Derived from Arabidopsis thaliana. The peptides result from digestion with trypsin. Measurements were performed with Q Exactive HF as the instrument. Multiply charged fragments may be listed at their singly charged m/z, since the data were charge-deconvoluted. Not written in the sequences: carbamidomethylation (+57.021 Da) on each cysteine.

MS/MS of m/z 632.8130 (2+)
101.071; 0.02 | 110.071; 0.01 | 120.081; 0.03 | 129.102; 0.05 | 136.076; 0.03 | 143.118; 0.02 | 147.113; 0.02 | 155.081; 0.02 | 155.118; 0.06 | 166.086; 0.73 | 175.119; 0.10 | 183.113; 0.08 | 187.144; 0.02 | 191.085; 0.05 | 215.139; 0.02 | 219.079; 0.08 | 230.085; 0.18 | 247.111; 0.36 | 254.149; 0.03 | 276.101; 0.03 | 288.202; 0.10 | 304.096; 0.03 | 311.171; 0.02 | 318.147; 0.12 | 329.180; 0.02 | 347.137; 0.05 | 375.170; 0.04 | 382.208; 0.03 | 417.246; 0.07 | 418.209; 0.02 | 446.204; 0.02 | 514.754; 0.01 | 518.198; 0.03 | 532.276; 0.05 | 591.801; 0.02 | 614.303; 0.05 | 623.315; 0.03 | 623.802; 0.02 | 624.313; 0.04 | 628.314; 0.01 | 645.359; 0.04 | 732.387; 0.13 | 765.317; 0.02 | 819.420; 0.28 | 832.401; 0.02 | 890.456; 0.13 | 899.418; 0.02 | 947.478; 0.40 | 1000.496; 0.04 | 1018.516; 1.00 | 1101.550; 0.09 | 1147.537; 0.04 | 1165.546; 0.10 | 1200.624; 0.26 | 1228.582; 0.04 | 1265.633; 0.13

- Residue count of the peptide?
  Number of residues: 12.

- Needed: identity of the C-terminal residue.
  Arginine, symbol R.

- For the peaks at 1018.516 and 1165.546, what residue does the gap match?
  Here the gap is 147.030, a match for methionine (M) with oxidation with its residue mass of 147.035.

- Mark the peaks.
  175.119 → y1
288.202 → y2
417.246 → y3
532.276 → y4
645.359 → y5
732.387 → y6
819.420 → y7
890.456 → y8
947.478 → y9
1018.516 → y10
1165.546 → y11
247.111 → b2
318.147 → b3
375.170 → b4
446.204 → b5
1000.496 → y10-H2O
1101.550 → y11-CH4SO
1147.537 → y11-H2O
183.113 → b2-CH4SO
254.149 → b3-CH4SO
311.171 → b4-CH4SO
382.208 → b5-CH4SO
418.209 → a5
623.802 → parent-H2O^2
191.085 → internal M[Oxidation]A-CO
219.079 → internal M[Oxidation]A
276.101 → internal M[Oxidation]AG
347.137 → internal M[Oxidation]AGA

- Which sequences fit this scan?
    VM[Oxidation]AGASSLDEIR: 99%

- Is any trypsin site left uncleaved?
  Count: 0.

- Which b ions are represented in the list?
  b2, b3, b4 and b5.